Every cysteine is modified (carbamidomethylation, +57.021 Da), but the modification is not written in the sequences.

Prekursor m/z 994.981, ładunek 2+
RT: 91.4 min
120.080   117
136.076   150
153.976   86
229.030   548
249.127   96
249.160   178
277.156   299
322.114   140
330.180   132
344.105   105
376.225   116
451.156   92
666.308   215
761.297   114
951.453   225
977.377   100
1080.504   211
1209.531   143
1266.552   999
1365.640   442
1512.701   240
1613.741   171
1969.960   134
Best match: LYVTFVGEEGLDYSGPSR
Confidence in the match: 99%
Also possible: n/a
Chemical formula: C90H133N21O30; Calculated monoisotopic mass: 1987.9527 Da; Intensity explained: 69%; Cleavages seen: 9 of 17
Interpreted peaks: y6 (666.308) | y9 +GLD (951.453) | y10 +E (1080.504) | y11 +E (1209.531) | y12 +G (1266.552) | y13 +V (1365.640) | y14 +F (1512.701) | y15 +T (1613.741) | b2 +LY (277.156) | b3 +V (376.225) | a2 (249.160) | immonium F (120.080) | immonium Y (136.076)

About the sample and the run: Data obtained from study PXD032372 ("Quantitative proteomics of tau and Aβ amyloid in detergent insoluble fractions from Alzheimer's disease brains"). In terms of species, the sample is from Homo sapiens. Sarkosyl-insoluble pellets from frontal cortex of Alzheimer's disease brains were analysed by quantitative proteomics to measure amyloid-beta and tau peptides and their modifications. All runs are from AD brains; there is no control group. Conditions of this sample: material: frontal cortex; clinical group: Alzheimer's disease. The proteins were cleaved with trypsin. Run on Orbitrap Eclipse, fragmented with HCD.